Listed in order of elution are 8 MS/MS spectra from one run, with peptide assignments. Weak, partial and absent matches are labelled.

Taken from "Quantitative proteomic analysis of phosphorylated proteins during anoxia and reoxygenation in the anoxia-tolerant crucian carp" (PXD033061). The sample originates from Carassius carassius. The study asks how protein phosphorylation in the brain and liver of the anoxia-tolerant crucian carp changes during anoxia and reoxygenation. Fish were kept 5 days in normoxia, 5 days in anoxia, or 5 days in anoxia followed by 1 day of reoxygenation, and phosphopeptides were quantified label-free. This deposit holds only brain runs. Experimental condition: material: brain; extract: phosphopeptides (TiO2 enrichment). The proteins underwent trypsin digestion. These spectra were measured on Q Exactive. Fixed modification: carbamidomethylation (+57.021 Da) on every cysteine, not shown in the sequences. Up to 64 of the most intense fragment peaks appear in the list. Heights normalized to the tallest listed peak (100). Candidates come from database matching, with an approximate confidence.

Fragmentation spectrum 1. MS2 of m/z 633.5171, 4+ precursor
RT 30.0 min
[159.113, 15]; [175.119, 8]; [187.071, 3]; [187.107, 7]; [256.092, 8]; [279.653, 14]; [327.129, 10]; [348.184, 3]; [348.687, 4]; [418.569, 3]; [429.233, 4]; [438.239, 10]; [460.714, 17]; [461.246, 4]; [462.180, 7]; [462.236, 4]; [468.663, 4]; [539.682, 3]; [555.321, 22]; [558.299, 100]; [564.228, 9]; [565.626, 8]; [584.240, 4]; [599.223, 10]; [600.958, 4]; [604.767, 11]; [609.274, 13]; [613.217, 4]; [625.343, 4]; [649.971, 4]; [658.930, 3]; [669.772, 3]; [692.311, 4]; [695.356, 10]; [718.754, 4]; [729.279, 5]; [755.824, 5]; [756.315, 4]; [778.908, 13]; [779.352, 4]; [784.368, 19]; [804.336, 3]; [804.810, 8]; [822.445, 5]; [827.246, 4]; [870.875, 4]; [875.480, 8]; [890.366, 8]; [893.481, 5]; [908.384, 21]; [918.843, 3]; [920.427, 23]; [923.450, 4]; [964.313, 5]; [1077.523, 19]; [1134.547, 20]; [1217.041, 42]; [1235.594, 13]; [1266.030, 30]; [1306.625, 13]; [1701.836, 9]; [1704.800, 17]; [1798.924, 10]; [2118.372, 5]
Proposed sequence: DRDS[Phospho]GSEHGGFATGPGPMHPGAASR
Assignment confidence: low, 55%
Could also be: DRDSGS[Phospho]EHGGFATGPGPMHPGAASR, low, 45%
The peaks do not settle the modification site.
Protein: Transcriptional activator protein Pur-alpha (purab, A0A6P6QRI1); Residues: 3-27
What each peak is, assuming the first: 175.119 is y1 +R, 461.246 is y5, 558.299 is y6 +P, 279.653 is y6^2, 695.356 is y7 +H, 348.184 is y7^2, 923.450 is y9 +PM, 1077.523 is y11 +PG, 1134.547 is y12 +G, 1235.594 is y13 +T, 1306.625 is y14 +A, 784.368 is y17^2 +GGF, 1704.800 is y18 +H, 827.246 is b7, 964.313 is b8 +H, 539.682 is b10^2 +GG, 613.217 is b11^2 +F, 804.810 is b16^2, 918.843 is b18^2 +PM, 729.279 is b7-98, 462.180 is b9-98^2, 564.228 is b11-98^2, 755.824 is b16-98^2, 804.336 is b17-98^2, 1266.030 is precursor^2

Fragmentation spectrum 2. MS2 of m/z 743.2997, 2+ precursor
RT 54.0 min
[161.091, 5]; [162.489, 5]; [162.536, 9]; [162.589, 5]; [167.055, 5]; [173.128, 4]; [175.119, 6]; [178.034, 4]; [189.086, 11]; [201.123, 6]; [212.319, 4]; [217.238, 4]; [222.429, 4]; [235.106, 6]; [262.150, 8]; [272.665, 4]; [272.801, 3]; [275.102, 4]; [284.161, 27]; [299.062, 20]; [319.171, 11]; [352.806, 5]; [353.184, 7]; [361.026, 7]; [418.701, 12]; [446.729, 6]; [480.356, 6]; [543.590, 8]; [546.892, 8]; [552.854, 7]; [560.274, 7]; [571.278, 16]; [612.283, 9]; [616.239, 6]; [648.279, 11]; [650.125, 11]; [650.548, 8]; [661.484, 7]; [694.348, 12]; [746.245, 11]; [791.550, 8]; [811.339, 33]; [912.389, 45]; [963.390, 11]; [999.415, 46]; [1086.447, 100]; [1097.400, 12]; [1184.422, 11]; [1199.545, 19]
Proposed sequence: TSLSSTYS[Phospho]MEGSR
Assignment confidence: high, 98%
Could also be: nothing close
Precursor mass error: -0.4 ppm
What each peak is: 175.119 is y1 +R, 262.150 is y2 +S, 319.171 is y3 +G, 746.245 is y6 +S[Phospho]ME, 1097.400 is y9 +STY, 1184.422 is y10 +S, 189.086 is b2 +TS, 648.279 is y6-98, 811.339 is y7-98, 912.389 is y8-98, 999.415 is y9-98, 1086.447 is y10-98, 1199.545 is y11-98, 284.161 is b3-18, 161.091 is a2, 173.128 is internal SL-28, 201.123 is internal SL

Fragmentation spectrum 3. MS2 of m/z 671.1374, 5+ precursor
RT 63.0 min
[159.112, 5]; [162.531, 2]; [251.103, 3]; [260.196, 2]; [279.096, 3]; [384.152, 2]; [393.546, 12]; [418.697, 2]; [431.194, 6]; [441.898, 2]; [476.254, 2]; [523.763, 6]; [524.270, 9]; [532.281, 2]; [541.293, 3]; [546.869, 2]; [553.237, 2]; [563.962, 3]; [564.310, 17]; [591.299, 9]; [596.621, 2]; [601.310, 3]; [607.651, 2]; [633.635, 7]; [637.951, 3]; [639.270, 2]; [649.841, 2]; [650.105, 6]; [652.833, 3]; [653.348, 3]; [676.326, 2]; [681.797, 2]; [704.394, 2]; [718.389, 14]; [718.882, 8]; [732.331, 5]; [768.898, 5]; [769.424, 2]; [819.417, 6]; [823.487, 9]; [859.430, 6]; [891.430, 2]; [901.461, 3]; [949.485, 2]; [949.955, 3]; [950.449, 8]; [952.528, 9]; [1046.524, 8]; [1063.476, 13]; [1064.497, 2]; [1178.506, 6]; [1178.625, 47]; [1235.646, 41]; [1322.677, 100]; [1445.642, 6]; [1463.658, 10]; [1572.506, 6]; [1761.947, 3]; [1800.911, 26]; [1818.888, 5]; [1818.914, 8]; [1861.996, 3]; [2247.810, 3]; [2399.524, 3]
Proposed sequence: NS[Phospho]PTKAPVRN[Deamidated]LHQSGFTLSGPEEAPVRPAGR
Assignment confidence: low, 40%
Could also be: N[Deamidated]S[Phospho]PTKAPVRNLHQSGFTLSGPEEAPVRPAGR, low, 40%
What each peak is, assuming the first: 823.487 is y8, 952.528 is y9 +E, 541.293 is y10^2 +E, 1178.625 is y11 +P, 393.546 is y11^3, 1235.646 is y12 +G, 1322.677 is y13 +S, 718.389 is y14^2 +L, 532.281 is y10-18^2, 652.833 is y13-18^2, 1818.914 is b17-98, 949.955 is b17-18^2

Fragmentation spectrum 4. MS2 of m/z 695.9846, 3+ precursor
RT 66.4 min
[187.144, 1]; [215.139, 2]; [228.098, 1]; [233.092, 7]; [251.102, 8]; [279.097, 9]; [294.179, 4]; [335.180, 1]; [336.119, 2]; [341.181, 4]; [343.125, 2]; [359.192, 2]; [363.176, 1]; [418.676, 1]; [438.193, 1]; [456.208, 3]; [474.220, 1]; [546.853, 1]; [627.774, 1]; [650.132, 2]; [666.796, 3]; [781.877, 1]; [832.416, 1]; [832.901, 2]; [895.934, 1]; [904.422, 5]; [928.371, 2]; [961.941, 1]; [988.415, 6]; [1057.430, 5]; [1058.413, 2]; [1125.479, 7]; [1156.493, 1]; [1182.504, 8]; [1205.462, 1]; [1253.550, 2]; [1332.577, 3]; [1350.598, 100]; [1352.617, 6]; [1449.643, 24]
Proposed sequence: YDGSTIVPAGHGSEYEEFK
Assignment confidence: high, 99%
Could also be: nothing close
Precursor mass error: -0.4 ppm; Protein: Coactosin-like protein (cotl1, A0A6P6LPS9); Residues: 31-49
What each peak is: 294.179 is y2 +FK, 988.415 is y8, 1125.479 is y9 +H, 1182.504 is y10 +G, 1253.550 is y11 +A, 1350.598 is y12 +P, 1449.643 is y13 +V, 781.877 is y14^2 +I, 832.416 is y15^2 +T, 904.422 is y17^2 +GS, 961.941 is y18^2 +D, 279.097 is b2 +YD, 336.119 is b3 +G, 1332.577 is y12-18, 666.796 is y12-18^2, 251.102 is a2, 187.144 is internal TI-28, 215.139 is internal TI, 359.192 is internal GSTI, 363.176 is internal PAGH

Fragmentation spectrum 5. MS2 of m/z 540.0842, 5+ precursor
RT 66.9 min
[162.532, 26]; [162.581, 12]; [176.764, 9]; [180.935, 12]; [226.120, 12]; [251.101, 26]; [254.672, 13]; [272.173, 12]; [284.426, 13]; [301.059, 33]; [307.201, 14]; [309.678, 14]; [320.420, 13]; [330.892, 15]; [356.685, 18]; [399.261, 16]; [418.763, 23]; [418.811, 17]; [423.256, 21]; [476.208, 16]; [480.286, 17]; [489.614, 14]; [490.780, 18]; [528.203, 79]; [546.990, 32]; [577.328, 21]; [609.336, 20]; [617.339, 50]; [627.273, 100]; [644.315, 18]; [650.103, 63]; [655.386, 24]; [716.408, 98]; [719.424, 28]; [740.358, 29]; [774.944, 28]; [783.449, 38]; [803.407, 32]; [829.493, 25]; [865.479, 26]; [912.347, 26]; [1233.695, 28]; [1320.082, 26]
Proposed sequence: TSSHDVLNNYQQRPQVLVGHYIK
Assignment confidence: fairly high, 90%
Could also be: nothing close
Precursor mass error: +0.6 ppm; Protein: Uridine phosphorylase (LOC113116310, A0A6P6R4N4); Residues: 288-310
What each peak is: 423.256 is y3 +YIK, 617.339 is y5 +GH, 716.408 is y6 +V, 829.493 is y7 +L, 655.386 is y11^2, 719.424 is y12^2 +Q, 783.449 is y13^2 +Q, 528.203 is b5, 627.273 is b6 +V, 740.358 is b7 +L, 476.208 is b9-17^2, 226.120 is internal PQ

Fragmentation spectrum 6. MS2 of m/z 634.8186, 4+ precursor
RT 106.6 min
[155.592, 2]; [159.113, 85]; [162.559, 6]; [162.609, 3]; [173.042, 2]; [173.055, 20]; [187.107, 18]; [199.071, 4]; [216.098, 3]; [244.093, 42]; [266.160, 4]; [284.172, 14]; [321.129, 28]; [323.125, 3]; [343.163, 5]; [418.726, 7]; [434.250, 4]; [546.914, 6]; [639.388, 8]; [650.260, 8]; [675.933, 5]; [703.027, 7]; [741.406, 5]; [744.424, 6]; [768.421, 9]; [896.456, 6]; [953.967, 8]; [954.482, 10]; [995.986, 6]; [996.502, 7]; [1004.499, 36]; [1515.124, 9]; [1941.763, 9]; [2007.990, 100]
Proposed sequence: SVDGAVTN[Deamidated]GVHQLSSSEVEELLHK
Assignment confidence: fairly high, 85%
Could also be: nothing close
Precursor mass error: +0.0 ppm; Protein: Paralemmin-1 (LOC113110671, A0A6P6QBK8); Residues: 211-234
What each peak is: 284.172 is y2 +HK, 639.388 is y5 +ELL, 768.421 is y6 +E, 434.250 is y7^2 +V, 896.456 is y16^2, 953.967 is y17^2 +N[Deamidated], 2007.990 is y18 +T, 1004.499 is y18^2, 703.027 is y19^3 +V, 187.107 is b2 +SV, 266.160 is y2-18, 995.986 is y18-17^2, 159.113 is a2, 173.055 is internal DG, 244.093 is internal DGA, 343.163 is internal VDGA

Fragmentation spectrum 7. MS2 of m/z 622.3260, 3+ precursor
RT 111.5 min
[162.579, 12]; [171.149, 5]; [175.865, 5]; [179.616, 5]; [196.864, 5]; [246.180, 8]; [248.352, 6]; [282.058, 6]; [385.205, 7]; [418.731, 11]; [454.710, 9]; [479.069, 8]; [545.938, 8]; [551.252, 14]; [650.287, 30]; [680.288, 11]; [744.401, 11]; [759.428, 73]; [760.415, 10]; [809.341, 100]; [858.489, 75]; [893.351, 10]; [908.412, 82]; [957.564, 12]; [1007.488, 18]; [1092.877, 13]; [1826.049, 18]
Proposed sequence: N[Deamidated]HINAEEVVVGDLVEVK
Assignment confidence: low, 55%
Could also be: NHIN[Deamidated]AEEVVVGDLVEVK, very low, 35%
The peaks do not settle the modification site.
Protein: Sodium/potassium-transporting ATPase subunit alpha (atp1a1b, A0A6P6KQ07); Residues: 179-195
What each peak is, assuming the first: 246.180 is y2 +VK, 759.428 is y7, 858.489 is y8 +V, 957.564 is y9 +V, 551.252 is b5, 680.288 is b6 +E, 809.341 is b7 +E, 908.412 is b8 +V, 454.710 is b8^2, 1007.488 is b9 +V

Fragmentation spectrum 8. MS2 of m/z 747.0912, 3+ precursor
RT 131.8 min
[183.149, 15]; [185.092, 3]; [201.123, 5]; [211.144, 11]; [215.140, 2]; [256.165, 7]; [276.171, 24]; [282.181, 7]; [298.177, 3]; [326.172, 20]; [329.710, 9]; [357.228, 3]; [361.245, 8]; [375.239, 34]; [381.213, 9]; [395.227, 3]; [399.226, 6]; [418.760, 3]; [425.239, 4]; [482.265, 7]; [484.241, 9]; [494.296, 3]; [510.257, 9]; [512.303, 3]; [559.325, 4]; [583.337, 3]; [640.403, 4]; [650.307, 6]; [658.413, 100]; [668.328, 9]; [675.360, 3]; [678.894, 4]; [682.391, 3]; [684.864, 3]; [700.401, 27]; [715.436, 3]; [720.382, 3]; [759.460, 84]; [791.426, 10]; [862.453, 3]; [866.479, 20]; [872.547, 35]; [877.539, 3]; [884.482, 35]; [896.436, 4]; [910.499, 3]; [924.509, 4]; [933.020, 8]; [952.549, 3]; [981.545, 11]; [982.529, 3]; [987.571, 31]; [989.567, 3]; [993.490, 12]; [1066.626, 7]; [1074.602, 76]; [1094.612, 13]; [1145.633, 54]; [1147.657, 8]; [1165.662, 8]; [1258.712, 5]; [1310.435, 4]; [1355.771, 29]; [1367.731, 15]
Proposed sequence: FKVPLDPSPLASDITPSLTIK
Assignment confidence: medium, 75%
Could also be: nothing close
What each peak is: 361.245 is y3 +TIK, 658.413 is y6 +PSL, 329.710 is y6^2, 759.460 is y7 +T, 872.547 is y8 +I, 987.571 is y9 +D, 494.296 is y9^2, 1074.602 is y10 +S, 1145.633 is y11 +A, 1258.712 is y12 +L, 1355.771 is y13 +P, 933.020 is y18^2, 276.171 is b2 +FK, 375.239 is b3 +V, 700.401 is b6 +PLD, 399.226 is b7^2 +P, 884.482 is b8 +S, 981.545 is b9 +P, 1094.612 is b10 +L, 1165.662 is b11 +A, 583.337 is b11^2, 1367.731 is b13 +SD, 791.426 is b15^2 +IT, 640.403 is y6-18, 924.509 is y18-17^2, 357.228 is b3-18, 682.391 is b6-18, 866.479 is b8-18, 482.265 is b9-18^2, 1147.657 is b11-18, 675.360 is b13-18^2, 1066.626 is a10, 183.149 is internal PL-28, 185.092 is internal PS, 201.123 is internal SL, 211.144 is internal PL, 215.140 is internal IT, 282.181 is internal PLA, 298.177 is internal SPL, 326.172 is internal PLD, 395.227 is internal PSPL, 425.239 is internal VPLD, 484.241 is internal PLASD, 510.257 is internal PLDPS